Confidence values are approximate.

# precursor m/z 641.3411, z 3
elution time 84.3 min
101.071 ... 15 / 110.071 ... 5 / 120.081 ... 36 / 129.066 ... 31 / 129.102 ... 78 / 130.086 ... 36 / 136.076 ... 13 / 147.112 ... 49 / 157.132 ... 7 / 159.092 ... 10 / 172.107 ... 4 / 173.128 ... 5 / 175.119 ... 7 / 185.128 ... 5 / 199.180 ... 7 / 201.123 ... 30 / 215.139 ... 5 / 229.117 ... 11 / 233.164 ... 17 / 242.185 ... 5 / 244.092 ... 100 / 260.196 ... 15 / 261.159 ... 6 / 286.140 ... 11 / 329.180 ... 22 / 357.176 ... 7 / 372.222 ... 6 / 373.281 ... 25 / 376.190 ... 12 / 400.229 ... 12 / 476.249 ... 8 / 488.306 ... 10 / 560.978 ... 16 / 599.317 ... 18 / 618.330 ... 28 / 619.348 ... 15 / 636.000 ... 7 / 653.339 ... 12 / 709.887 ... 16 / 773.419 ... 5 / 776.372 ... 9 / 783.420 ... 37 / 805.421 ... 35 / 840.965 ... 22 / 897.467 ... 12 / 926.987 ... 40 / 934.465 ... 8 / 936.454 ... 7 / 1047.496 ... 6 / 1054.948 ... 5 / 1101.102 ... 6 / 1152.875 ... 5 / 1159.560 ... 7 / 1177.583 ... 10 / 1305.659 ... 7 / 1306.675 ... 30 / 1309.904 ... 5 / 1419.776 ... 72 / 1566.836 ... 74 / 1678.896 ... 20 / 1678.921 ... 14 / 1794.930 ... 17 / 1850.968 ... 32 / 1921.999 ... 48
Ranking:
1. AGDLFLKDKEWMDLLK - almost certain
Modified residues: none; Precursor mass error: -0.2 ppm; Explained intensity: 62%; Precursor neutral mass: 1921.001 Da; Order taken from the database: D8-K9
Ion assignments: 101.071 [a2], 120.081 [Imm-F], 129.066 [b2], 129.102 [y1-H2O], 130.086 [y1-NH3], 147.112 [y1], 159.092 [Imm-W], 201.123 [int DL-CO], 229.117 [int DL], 233.164 [int LF-CO], 242.185 [y2-H2O], 244.092 [b3], 260.196 [y2], 261.159 [int LF], 286.140 [int GDL], 329.180 [a4], 357.176 [b4], 372.222 [int KDK], 373.281 [y3], 488.306 [y4], 599.317 [b6-H2O], 619.348 [y5], 653.339 [y10++], 709.887 [y11++], 783.420 [y12++], 805.421 [y6], 897.467 [y14++], 934.465 [y7], 1177.583 [y9], 1678.921 [y13], 1850.968 [y15], 1921.999 [prec]

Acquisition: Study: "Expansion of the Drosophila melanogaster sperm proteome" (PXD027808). Organism of origin: Drosophila melanogaster. Experimental condition: strain: w1118; material: sperm from seminal vesicles; time: 7 days old; medium: cornmeal medium. Cleaved with trypsin. Instrument | Q Exactive.